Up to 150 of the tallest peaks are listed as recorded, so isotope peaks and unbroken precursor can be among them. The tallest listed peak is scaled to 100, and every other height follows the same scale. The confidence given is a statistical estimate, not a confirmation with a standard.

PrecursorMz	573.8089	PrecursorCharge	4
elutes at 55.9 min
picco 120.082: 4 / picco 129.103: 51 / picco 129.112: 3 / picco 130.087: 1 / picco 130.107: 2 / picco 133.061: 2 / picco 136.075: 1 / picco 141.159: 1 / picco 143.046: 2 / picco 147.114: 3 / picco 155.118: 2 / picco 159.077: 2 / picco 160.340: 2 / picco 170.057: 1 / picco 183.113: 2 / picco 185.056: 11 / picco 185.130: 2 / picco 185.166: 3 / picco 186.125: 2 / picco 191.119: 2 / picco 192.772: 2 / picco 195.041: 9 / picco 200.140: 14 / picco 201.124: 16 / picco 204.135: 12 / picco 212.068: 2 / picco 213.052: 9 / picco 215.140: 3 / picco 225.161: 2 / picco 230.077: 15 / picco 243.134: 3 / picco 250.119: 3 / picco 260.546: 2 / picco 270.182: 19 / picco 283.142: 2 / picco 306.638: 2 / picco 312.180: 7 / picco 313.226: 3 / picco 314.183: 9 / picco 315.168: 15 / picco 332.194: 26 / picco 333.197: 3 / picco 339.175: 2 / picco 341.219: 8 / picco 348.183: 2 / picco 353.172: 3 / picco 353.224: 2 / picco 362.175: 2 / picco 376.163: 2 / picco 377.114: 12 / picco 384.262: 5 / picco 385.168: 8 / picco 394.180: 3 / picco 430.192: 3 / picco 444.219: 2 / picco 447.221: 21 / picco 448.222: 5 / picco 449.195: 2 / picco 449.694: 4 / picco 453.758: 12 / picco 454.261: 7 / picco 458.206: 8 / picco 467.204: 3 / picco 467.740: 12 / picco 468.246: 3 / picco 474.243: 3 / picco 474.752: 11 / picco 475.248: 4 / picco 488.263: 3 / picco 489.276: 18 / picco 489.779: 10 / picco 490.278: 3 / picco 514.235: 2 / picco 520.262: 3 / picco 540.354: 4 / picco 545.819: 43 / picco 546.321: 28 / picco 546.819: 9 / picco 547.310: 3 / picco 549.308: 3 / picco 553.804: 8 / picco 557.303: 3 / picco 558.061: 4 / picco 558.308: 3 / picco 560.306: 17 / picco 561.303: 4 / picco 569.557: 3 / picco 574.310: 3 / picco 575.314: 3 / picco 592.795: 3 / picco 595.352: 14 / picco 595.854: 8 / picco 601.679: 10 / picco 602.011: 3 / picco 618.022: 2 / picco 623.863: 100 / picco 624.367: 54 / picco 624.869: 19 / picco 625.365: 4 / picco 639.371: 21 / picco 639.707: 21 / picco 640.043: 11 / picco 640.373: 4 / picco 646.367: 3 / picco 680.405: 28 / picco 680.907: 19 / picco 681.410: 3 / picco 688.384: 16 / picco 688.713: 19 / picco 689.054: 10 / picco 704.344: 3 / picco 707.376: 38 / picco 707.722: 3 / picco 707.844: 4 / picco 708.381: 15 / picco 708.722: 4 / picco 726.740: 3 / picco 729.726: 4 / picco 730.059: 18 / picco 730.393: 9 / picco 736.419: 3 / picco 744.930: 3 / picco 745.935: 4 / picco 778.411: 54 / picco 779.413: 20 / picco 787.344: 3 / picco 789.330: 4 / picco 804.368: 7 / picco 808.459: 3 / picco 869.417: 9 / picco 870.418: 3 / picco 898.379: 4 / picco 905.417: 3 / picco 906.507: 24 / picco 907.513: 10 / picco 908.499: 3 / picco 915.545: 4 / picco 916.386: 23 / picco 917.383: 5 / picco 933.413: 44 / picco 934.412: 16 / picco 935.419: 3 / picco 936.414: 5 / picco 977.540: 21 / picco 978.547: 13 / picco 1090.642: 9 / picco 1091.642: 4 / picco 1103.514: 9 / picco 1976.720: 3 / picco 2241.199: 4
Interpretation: DNM(ox)LRGTEIGVLAKAFIDQGK
ID confidence: 99%
PTMs: oxidation on M3 | Mass error: +5.3 ppm | Explained intensity: 80% | Organism: Homo sapiens | Precursor neutral mass: 2291.206 Da
Explained peaks:
147.114	y1
204.135	y2
332.194	y3
447.221	y4
560.306	y5
707.376	y6
778.411	y7
906.507	y8
453.758	y8^2
977.540	y9
489.276	y9^2
545.819	y10^2
595.352	y11^2
623.863	y12^2
680.405	y13^2
744.930	y14^2
601.679	y17^3
639.371	y18^3
688.384	y19^3
230.077	b2
377.114	b3
804.368	b7
933.413	b8
1103.514	b10
129.103	y1-H2O
130.087	y1-NH3
186.125	y2-H2O
314.183	y3-H2O
315.168	y3-NH3
430.192	y4-NH3
736.419	y14-NH3^2
212.068	b2-H2O
213.052	b2-NH3
787.344	b7-NH3
394.180	b7-NH3^2
869.417	b8-CH4SO
916.386	b8-NH3
458.206	b8-H2O^2
592.795	b11-H2O^2
905.417	a8
569.557	precursor-NH3^4
159.077	int. GT
185.130	int. LA
200.140	int. AK
215.140	int. EI-CO
243.134	int. EI
270.182	int. IGV
313.226	int. LAK
341.219	int. GVLA
384.262	int. LAKA
444.219	int. RGTE
120.082	imm(F)
130.107	y1-H2O M+1
333.197	y3 M+1
448.222	y4 M+1
454.261	y8^2 M+1
489.779	y9^2 M+1
490.278	y9^2 M+2
546.321	y10^2 M+1
546.819	y10^2 M+2
595.854	y11^2 M+1
602.011	y17^3 M+1
624.367	y12^2 M+1
624.869	y12^2 M+2
625.365	y12^2 M+3
639.707	y18^3 M+1
640.043	y18^3 M+2
640.373	y18^3 M+3
680.907	y13^2 M+1
681.410	y13^2 M+2
688.713	y19^3 M+1
689.054	y19^3 M+2
708.381	y6 M+1
779.413	y7 M+1
870.418	b8-CH4SO M+1
907.513	y8 M+1
917.383	b8-NH3 M+1
934.412	b8 M+1
935.419	b8 M+2
978.547	y9 M+1

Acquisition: Taxon: Homo sapiens. The digesting enzyme was trypsin. Dissociation method: HCD.